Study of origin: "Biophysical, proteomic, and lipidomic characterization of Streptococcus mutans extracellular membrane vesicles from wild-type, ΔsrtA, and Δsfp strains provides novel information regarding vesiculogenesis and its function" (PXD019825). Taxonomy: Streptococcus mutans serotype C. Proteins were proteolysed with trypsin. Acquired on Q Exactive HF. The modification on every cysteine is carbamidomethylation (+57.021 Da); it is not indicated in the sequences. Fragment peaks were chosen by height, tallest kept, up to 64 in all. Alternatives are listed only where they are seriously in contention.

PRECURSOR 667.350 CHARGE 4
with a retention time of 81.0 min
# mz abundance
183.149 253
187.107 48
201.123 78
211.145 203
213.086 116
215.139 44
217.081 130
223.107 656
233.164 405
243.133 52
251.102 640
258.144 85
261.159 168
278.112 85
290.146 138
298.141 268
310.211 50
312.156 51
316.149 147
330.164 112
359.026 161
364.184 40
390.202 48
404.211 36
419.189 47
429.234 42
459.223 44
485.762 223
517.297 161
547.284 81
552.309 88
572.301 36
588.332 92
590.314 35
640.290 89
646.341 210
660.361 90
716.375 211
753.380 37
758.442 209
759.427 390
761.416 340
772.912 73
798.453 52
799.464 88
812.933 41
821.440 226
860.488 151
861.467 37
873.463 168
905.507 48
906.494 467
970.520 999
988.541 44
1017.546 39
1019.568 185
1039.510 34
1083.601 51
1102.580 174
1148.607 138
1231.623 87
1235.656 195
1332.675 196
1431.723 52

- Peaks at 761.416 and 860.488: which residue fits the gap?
  The gap is 99.072, which matches valine (V), residue mass 99.068.

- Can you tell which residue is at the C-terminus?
  Arginine, R.

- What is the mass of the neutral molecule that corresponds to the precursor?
  Using (m/z − 1.00728) × 4, the mass is 2665.371 Da.

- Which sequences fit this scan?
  {"FIETVGTYNPLVTENQVTLKEDR": "99%"}

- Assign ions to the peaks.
  - 233.164: a2
- 258.144: internal TVG
- 261.159: b2
- 290.146: y2
- 310.211: internal PLV
- 312.156: internal ETV-H2O
- 330.164: internal ETV
- 390.202: b3
- 419.189: y3
- 485.762: y8-H2O++
- 547.284: y4
- 572.301: b5-H2O
- 590.314: b5
- 660.361: y5
- 716.375: y12++
- 761.416: y6
- 772.912: y13++
- 812.933: y14-NH3++
- 821.440: y14++
- 860.488: y7
- 970.520: y8-H2O
- 988.541: y8
- 1102.580: y9
- 1231.623: y10
- 1332.675: y11
- 1431.723: y12

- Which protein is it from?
  Small ribosomal subunit protein bS16 (rpsP, Q8DUN9), residues 33 to 55.